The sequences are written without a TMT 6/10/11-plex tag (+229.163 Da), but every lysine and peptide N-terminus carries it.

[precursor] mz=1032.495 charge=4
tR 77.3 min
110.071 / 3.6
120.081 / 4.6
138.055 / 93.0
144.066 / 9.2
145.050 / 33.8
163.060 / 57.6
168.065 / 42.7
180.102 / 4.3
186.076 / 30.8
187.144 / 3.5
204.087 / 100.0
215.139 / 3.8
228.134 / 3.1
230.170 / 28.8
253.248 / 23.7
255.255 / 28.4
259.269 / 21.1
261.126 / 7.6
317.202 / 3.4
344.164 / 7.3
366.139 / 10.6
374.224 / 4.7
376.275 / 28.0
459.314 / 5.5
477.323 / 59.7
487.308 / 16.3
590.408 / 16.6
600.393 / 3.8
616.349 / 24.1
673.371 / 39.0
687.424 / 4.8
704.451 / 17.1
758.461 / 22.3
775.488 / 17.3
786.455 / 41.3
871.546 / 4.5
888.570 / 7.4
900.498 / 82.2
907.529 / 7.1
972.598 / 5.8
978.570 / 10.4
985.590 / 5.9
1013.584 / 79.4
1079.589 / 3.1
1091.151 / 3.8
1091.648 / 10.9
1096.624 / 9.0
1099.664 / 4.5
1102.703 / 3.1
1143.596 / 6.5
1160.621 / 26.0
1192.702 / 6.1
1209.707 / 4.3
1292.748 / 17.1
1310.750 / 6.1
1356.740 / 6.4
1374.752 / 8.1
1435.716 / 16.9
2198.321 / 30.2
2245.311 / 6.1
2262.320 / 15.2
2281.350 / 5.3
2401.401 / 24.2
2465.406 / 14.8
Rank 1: SGLEGLNLM(ox)LTLAN(HexNAc2Hex9)ITK [0.90]
Formula: C164[13C]8H294N24[15N]2O85S
Matched intensity: 73%
Backbone bonds with an ion: 15 of 16
Organism: Pisum sativum
Measured neutral mass: 4125.951 Da
Explained peaks: oxonium HexNAc fragment at 138.055 | oxonium HexNAc fragment at 144.066 | oxonium HexNAc-2H2O at 168.065 | oxonium HexNAc-H2O at 186.076 | int(LT-CO) at 187.144 | oxonium HexNAc at 204.087 | int(LT) at 215.139 | int(LN) at 228.134 | whole tag at 230.170 | int(LM(ox)) at 261.126 | b1 at 317.202 | oxonium HexHexNAc at 366.139 | b2 at 374.224 | y1 at 376.275 | a3 at 459.314 | y2 at 477.323 | b3 at 487.308 | y3 at 590.408 | b4 at 616.349 | b5 at 673.371 | y4-NH3 at 687.424 | y4 at 704.451 | y5-NH3 at 758.461 | y5 at 775.488 | b6 at 786.455 | y6-NH3 at 871.546 | y6 at 888.570 | b7 at 900.498 | y7-NH3 at 972.598 | a8 at 985.590 | b8 at 1013.584 | b9-CH4SO at 1096.624 | y8 at 1102.703 | b9-NH3 at 1143.596 | b9 at 1160.621 | b10-CH4SO at 1209.707 | b11-CH4SO at 1310.750 | b11-H2O at 1356.740 | b11 at 1374.752 | Y0 at 2262.320 | Y1 at 2465.406

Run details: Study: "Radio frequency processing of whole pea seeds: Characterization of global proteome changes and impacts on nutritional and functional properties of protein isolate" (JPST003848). organism=Lathyrus oleraceus subsp. oleraceus. Protein isolate from pea seeds, TMT labelling, fractionation into 8 fractions per plex, LC-MS/MS on Q Exactive. Conditions of this sample: material: seed protein isolate. Proteolytic enzyme: trypsin. MS used: Q Exactive.